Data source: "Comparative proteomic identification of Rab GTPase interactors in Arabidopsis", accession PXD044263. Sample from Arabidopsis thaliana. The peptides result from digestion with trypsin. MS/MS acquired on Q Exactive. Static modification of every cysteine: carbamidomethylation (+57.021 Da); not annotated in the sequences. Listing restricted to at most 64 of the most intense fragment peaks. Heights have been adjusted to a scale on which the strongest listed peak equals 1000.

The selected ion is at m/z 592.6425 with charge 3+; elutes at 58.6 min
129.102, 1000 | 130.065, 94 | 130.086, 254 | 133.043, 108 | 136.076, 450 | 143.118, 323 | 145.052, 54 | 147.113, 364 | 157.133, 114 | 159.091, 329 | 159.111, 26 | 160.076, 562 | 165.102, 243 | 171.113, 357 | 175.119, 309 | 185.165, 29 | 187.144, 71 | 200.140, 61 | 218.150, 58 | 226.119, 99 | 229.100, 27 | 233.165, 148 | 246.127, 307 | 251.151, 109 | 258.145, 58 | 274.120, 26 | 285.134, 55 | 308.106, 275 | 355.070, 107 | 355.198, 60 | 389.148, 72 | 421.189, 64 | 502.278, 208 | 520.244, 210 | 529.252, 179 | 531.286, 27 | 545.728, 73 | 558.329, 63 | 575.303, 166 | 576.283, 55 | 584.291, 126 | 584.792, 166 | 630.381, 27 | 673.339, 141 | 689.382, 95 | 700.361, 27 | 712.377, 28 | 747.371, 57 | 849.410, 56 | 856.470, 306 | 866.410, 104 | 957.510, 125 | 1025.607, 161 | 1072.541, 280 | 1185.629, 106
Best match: VAIFCIDTPEKHFAK - confident, 99%
Molecular formula: C82H126N20O22S | Error: -1.1 ppm | Neutral mass: 1774.906 Da | Residues whose order the peaks leave open: V1-A2, I3-F4, P9-E10, H12-F13
Ion assignments:
  129.10 y1-H2O+
  147.11 y1+
  171.11 b2+
  143.12 a2+
  856.47 y7+
  1072.54 y9+
  130.09 y1-NH3+
  502.28 y4+
  673.34 y11++
  957.51 y8+
  133.04 Imm-C(cam)
  1185.63 y10+
  389.15 int(CID)
  421.19 int(IFC)
  200.14 y2-H2O+
  355.20 int(PEK)
  218.15 y2+
  630.38 y5+